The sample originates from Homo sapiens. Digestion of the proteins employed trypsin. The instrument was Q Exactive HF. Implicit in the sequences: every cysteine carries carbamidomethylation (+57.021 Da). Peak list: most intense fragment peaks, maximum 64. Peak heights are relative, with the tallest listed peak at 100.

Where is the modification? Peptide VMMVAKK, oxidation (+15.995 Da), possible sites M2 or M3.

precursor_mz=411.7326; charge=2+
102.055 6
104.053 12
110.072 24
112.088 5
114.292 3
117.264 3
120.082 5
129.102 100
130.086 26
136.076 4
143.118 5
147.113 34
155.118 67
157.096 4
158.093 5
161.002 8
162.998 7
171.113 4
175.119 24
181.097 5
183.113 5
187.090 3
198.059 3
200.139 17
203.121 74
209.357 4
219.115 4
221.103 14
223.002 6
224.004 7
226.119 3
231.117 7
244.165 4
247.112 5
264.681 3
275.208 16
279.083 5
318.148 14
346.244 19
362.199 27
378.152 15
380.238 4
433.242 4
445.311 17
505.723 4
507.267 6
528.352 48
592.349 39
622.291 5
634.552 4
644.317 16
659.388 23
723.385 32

b2+ at 231.117 and y5+ at 592.349 can be matched with the modification on M3, but not with it on M2. It sits on M3: VMM[Oxidation]VAKK.

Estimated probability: 99%
Identified fragments: 104.053 [imm(M)]; 129.102 [y1-H2O+]; 130.086 [y1-NH3+]; 147.113 [y1+]; 203.121 [a2+]; 231.117 [b2+]; 275.208 [y2+]; 318.148 [int(M[Oxidation]VA)]; 346.244 [y3+]; 362.199 [y6++]; 378.152 [b3+]; 445.311 [y4+]; 528.352 [y5-CH4SO+]; 592.349 [y5+]; 659.388 [y6-CH4SO+]; 723.385 [y6+]